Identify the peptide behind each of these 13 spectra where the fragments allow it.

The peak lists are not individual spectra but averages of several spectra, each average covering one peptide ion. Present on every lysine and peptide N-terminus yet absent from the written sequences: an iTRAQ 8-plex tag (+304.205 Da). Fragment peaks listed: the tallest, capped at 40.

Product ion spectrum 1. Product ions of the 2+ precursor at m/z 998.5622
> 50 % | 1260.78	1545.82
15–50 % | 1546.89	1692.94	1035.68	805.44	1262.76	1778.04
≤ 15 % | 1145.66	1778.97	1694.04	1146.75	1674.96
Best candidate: EGQSVGVIADGIDK (confidence 0.90)
Mods: only the fixed ones | Backbone bonds with an ion: 5 of 13 | Protein match: Ferredoxin--NADP reductase, leaf isozyme 2, chloroplastic (LFNR2, Q8W493)
Peak assignments: 805.44 [b5] | 1035.68 [y7] | 1145.66 [b9] | 1146.75 [b9 isotope] | 1260.78 [b10] | 1545.82 [b13] | 1546.89 [b13 isotope]

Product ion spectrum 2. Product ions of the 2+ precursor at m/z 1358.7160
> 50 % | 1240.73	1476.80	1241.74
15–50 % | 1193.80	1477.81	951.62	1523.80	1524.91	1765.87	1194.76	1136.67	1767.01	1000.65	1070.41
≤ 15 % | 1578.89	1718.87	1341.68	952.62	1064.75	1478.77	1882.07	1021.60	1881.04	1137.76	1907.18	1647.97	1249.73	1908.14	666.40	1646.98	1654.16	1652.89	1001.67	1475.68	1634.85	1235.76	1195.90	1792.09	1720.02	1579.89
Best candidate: TLFGIDIEPADGLAPVWNNDVR (confidence 0.90)
Mods: only the fixed ones | Backbone bonds with an ion: 7 of 21 | Protein match: Organellar oligopeptidase A, chloroplastic/mitochondrial (OOP, Q94AM1)
Peak assignments: 666.40 [b3] | 951.62 [b6] | 952.62 [b6 isotope] | 1064.75 [b7] | 1070.41 [y9] | 1193.80 [b8] | 1194.76 [b8 isotope] | 1240.73 [y11] | 1241.74 [y11 isotope] | 1476.80 [b11] | 1477.81 [b11 isotope] | 1523.80 [y14] | 1524.91 [y14 isotope] | 1634.85 [y15-H2O] | 1646.98 [b13] | 1647.97 [b13 isotope] | 1652.89 [y15] | 1765.87 [y16] | 1767.01 [y16 isotope] | 1881.04 [y17] | 1882.07 [y17 isotope]

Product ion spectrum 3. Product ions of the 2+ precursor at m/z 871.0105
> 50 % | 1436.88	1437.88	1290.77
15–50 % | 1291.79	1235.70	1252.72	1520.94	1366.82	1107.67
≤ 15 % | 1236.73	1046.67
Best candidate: AIQQAETMIK (confidence 0.90)
Mods: only the fixed ones | Backbone bonds with an ion: 3 of 9 | Protein match: Protein BTR1 (BTR1, Q9LZ82)
Peak assignments: 1046.67 [b7] | 1107.67 [y7-NH3] | 1235.70 [y8-NH3] | 1236.73 [y8-NH3 isotope] | 1252.72 [y8] | 1290.77 [b9] | 1291.79 [b9 isotope]

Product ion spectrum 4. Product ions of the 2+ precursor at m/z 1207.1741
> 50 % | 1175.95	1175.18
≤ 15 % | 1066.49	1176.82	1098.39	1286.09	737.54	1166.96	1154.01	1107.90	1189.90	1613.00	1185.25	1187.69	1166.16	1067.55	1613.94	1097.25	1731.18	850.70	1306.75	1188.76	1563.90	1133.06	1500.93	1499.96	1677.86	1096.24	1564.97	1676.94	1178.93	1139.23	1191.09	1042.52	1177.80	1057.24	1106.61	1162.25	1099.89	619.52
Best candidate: KISAVSIFFETM(ox)PYR (confidence 0.90)
Mods: oxidation on M12 | Backbone bonds with an ion: 4 of 14
Peak assignments: 737.54 [b1] | 850.70 [b2] | 1107.90 [b5] | 1166.96 [a6] | 1306.75 [y10] | 1731.18 [b10]

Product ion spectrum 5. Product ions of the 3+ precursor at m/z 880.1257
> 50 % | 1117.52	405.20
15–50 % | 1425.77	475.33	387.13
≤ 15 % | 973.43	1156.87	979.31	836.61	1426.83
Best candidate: AVDTTGAGDSFVGALLNQIVDDR (confidence 0.60)
Peak assignments: 387.13 [y3-H2O] | 405.20 [y3] | 475.33 [b2] | 1117.52 [b20^2+] | 1156.87 [y10] | 1425.77 [b12] | 1426.83 [b12 isotope]

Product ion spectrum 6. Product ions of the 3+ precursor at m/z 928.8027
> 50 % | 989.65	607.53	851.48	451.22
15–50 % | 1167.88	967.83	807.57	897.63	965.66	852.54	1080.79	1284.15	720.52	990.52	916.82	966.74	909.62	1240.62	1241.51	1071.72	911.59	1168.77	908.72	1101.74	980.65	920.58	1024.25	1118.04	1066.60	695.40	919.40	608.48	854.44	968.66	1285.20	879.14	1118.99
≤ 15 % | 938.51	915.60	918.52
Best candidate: DFQGVSPSSFDGN(deam)GNYSIGVK (confidence 0.80); DFQGVSPSSFDGNGN(deam)YSIGVK (confidence 0.10)
Positional isomers that this scan does not fully resolve.
Protein match: Large ribosomal subunit protein uL5c (RPL5, O04603)
Peak assignments (top candidate): 451.22 [y1] | 607.53 [y3] | 608.48 [y3 isotope] | 695.40 [b3] | 720.52 [y4] | 807.57 [y5] | 851.48 [b5] | 852.54 [b5 isotope] | 920.58 [b6-H2O] | 938.51 [b6] | 967.83 [y16^2+] | 980.65 [b16-H2O^2+] | 989.65 [b16^2+] | 1024.25 [b17-H2O^2+] | 1066.60 [y7-H2O] | 1080.79 [b18-H2O^2+] | 1118.04 [b19^2+] | 1167.88 [b20^2+]

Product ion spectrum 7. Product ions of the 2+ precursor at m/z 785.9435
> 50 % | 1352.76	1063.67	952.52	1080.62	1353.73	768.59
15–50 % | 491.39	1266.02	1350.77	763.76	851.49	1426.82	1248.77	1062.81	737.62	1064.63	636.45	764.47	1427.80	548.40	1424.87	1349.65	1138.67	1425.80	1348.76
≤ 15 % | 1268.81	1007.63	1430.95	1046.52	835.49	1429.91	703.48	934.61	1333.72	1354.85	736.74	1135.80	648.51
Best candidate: WQTNTANK (confidence 0.99)
Mods: only the fixed ones | Backbone bonds with an ion: 5 of 7
Peak assignments: 491.39 [b1] | 548.40 [y2-NH3] | 636.45 [y3] | 703.48 [b3-NH3] | 737.62 [y4] | 851.49 [y5] | 934.61 [y6-H2O] | 952.52 [y6] | 1080.62 [y7]

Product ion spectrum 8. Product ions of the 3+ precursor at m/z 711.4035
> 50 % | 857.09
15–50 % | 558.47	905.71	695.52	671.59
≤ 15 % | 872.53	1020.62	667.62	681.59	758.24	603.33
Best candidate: DFKDFAQAIDVVR (confidence 0.60)
Peak assignments: 758.24 [b8-NH3^2+] | 857.09 [y12^2+]

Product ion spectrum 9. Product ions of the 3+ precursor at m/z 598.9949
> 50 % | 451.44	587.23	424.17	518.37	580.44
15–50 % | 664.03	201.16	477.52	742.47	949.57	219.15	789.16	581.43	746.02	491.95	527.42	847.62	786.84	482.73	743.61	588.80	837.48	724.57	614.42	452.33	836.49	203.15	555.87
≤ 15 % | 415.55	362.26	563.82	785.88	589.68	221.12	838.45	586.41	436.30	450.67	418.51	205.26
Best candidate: MSIMNTAGSFK (confidence 0.90)
Mods: only the fixed ones | Backbone bonds with an ion: 6 of 10 | Protein match: Alpha-glucan phosphorylase 1 (PHS1, Q9LIB2)
Peak assignments: 436.30 [b1] | 451.44 [y1] | 452.33 [y1 isotope] | 482.73 [b6-H2O^2+] | 491.95 [b6^2+] | 518.37 [b7-H2O^2+] | 527.42 [b7^2+] | 555.87 [b8^2+] | 580.44 [y8^2+] | 664.03 [b10-H2O^2+] | 742.47 [y4] | 743.61 [y4 isotope]

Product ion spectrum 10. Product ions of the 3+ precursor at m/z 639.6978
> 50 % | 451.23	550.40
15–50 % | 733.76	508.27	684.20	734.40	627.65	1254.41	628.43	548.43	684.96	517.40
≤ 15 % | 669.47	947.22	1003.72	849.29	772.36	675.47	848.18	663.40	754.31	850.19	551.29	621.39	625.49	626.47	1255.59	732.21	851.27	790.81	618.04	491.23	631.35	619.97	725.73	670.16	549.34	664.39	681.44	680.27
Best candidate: LVYTN(deam)DGGEIVK (confidence 0.99)
Mods: deamidation on N5 | Backbone bonds with an ion: 6 of 11 | Protein match: Ferredoxin--NADP reductase, leaf isozyme 1, chloroplastic (LFNR1, Q9FKW6)
Peak assignments: 451.23 [y1] | 517.40 [b2] | 550.40 [y2] | 551.29 [y2 isotope] | 627.65 [b9^2+] | 663.40 [y3] | 675.47 [b10-H2O^2+] | 680.27 [b3] | 684.20 [b10^2+] | 733.76 [b11^2+] | 849.29 [y5] | 1254.41 [b9] | 1255.59 [b9 isotope]

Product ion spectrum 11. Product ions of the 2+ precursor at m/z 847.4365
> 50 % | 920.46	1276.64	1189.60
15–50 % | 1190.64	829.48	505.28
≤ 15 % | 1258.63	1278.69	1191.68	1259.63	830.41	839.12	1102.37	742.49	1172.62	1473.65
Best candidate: ISPGDGVTTSGAGDR (confidence 0.60)
Peak assignments: 505.28 [b2] | 920.46 [y10] | 1172.62 [y13-NH3] | 1189.60 [y13] | 1190.64 [y13 isotope] | 1258.63 [b11-H2O] | 1276.64 [y14 or b11]

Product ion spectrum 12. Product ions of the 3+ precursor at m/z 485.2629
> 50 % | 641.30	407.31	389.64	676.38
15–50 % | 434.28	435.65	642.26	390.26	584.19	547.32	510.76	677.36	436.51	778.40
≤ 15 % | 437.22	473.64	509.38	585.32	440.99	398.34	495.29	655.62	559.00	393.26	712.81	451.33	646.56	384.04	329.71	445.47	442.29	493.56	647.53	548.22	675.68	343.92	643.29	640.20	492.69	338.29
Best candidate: ELEHGFVYR (confidence 0.99)
Mods: only the fixed ones | Backbone bonds with an ion: 7 of 8
Peak assignments: 338.29 [y2] | 389.64 [y6^2+] | 398.34 [b4-H2O^2+] | 407.31 [b4^2+] | 434.28 [b1] | 435.65 [b5^2+] | 437.22 [y3] | 509.38 [b6^2+] | 510.76 [y8^2+] | 547.32 [b2] | 548.22 [b2 isotope] | 559.00 [b7^2+] | 584.19 [y4] | 641.30 [y5] | 642.26 [y5 isotope] | 676.38 [b3] | 677.36 [b3 isotope] | 778.40 [y6]

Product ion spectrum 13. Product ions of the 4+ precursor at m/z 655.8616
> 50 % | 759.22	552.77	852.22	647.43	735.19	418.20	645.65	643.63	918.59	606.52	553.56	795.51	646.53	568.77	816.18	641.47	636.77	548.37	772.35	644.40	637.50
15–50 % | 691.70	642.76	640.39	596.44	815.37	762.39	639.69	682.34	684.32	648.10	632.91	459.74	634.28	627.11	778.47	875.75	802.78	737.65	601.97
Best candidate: TLYPVLLSNGNLISQGDIEGGR (confidence 0.90)
Mods: only the fixed ones | Backbone bonds with an ion: 4 of 21 | Protein match: Puromycin-sensitive aminopeptidase (MPA1, Q8H0S9)
Peak assignments: 418.20 [y4] | 759.22 [y15^2+] | 795.51 [b12^2+] | 852.22 [b13^2+] | 918.59 [y9]

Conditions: Material from Arabidopsis thaliana was analysed. The fragmentation method was CID. Fragment m/z values are accurate only to about 0.5.